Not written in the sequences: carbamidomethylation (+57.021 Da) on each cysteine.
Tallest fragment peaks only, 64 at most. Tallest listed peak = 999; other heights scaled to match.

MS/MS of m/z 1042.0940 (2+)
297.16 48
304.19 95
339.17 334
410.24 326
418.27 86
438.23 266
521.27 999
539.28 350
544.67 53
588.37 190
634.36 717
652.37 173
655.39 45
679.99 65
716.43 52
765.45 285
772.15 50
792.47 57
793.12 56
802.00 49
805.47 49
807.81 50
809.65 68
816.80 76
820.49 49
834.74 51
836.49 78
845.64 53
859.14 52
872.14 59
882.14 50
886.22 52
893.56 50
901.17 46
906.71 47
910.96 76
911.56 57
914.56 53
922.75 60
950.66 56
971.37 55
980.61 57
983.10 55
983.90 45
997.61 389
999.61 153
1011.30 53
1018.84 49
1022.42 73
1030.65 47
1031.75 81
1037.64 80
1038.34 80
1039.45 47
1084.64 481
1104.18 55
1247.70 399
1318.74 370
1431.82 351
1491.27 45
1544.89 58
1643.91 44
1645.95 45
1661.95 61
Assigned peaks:
m/z 418.27: y4
m/z 588.37: y6
m/z 716.43: y7
m/z 997.61: y10
m/z 1084.64: y11
m/z 1247.70: y12
m/z 1318.74: y13
m/z 1431.82: y14
m/z 1544.89: y15
m/z 1645.95: y16
m/z 339.17: b3
m/z 438.23: b4
m/z 539.28: b5
m/z 652.37: b6
m/z 765.45: b7
m/z 836.49: b8
m/z 521.27: b5-H2O
m/z 634.36: b6-H2O
m/z 410.24: a4
Best hit: (-17.03)-QLNVTILAYSPLAQGLLTGK
Reliability: almost certain
Elemental formula: C96H159N23O28
Calculated monoisotopic mass: 2082.1725 Da
Precursor mass error: +0.5 ppm
Source protein: Auxin-induced protein (slr0545, Q55493)
Position in protein: 198-217
Neutral mass: 2082.173 Da
Order taken from the database: Q1-N3, P11-A13, G15-L16, L17-K20

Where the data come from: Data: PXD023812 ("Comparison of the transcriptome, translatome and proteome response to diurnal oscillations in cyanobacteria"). Species sampled: Synechocystis sp. PCC 6803 substr. GT-I. Recorded for this sample: strain: PCC 6803 substrain GT-I; material: cells; medium: BG-11; setting: turbidostat photobioreactor, artificial day-night light regime, 7% CO2. Protease used: trypsin. The peptide ions were fragmented by HCD; the mass spectrometer was Q Exactive HF.